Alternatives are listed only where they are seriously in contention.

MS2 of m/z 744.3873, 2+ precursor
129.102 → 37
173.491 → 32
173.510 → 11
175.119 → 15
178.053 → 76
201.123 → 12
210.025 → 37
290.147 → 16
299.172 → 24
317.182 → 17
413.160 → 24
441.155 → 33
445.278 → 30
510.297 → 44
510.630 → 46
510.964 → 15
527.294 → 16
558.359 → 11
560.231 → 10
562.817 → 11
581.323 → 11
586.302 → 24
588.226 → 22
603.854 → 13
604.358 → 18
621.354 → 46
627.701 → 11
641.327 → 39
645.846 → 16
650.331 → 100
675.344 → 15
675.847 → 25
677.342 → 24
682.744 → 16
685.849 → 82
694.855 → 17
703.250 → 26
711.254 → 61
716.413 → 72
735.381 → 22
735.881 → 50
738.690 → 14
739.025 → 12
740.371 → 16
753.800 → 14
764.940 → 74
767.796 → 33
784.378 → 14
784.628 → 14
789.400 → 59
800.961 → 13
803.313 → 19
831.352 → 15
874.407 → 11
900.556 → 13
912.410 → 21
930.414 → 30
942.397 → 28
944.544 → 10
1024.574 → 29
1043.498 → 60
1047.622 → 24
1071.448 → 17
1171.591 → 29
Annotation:
mz,ion
317.182,y(3)+
445.278,y(4)+
558.359,y(5)+
900.556,y(8)+
1047.622,y(9)+
621.354,y(11)++
441.155,b(4)+
588.226,b(5)+
703.250,b(6)+
831.352,b(7)+
930.414,b(8)+
1043.498,b(9)+
1171.591,b(10)+
586.302,b(10)++
650.331,b(11)++
685.849,b(12)++
299.172,y(3)-H2O+
912.410,b(8)-H2O+
641.327,b(11)-H2O++
677.342,b(12)-NH3++
413.160,a(4)+
560.231,a(5)+
735.381,p-H2O++
735.881,p-NH3++
Assignment: MDGHFDKVLKQAV (0.99)
Modifications: none; Chemical formula: C66H106N18O19S; Precursor error: -0.1 ppm; Matched intensity: 43%; Residues whose order the peaks leave open: M1-D2, G3-H4

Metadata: For digestion, trypsin was used. Dissociation method: HCD.